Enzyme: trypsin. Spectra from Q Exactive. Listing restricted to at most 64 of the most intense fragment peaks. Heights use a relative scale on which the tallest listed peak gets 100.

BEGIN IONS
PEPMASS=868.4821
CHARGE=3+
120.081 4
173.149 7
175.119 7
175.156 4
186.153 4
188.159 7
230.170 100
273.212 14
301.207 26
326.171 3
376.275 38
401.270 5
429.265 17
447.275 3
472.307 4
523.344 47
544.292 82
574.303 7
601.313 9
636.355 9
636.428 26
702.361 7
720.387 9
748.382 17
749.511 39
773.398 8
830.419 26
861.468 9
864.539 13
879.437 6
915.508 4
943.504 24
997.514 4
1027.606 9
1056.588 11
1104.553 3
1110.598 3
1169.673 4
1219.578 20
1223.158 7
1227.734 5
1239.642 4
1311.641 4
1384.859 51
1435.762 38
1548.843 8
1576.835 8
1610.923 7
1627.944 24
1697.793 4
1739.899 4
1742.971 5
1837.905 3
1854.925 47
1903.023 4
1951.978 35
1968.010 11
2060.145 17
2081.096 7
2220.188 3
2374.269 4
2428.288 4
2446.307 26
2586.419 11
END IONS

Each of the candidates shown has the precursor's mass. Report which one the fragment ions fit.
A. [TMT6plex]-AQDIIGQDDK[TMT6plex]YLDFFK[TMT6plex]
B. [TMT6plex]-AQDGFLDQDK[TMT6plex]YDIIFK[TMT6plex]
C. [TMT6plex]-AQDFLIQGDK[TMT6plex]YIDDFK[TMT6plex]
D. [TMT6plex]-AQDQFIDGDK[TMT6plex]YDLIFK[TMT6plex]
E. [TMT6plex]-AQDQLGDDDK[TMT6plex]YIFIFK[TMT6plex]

B, i.e. [TMT6plex]-AQDGFLDQDK[TMT6plex]YDIIFK[TMT6plex].

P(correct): 99%
Fragment annotation:
120.08	imm(F)
230.17	whole tag
273.21	a1
301.21	b1
376.28	y1
401.27	a2
429.27	b2
523.34	y2
544.29	b3
601.31	b4
636.36	int(DK[TMT6plex]Y)
636.43	y3
720.39	a5
748.38	b5
749.51	y4
861.47	b6
864.54	y5
1027.61	y6
1104.55	b8
1219.58	b9
1384.86	y7
1548.84	a10
1576.84	b10
1610.92	y9-NH3
1627.94	y9
1739.90	b11
1742.97	y10
1837.91	b12-NH3
1854.93	b12
1968.01	b13
2060.15	y13
2081.10	b14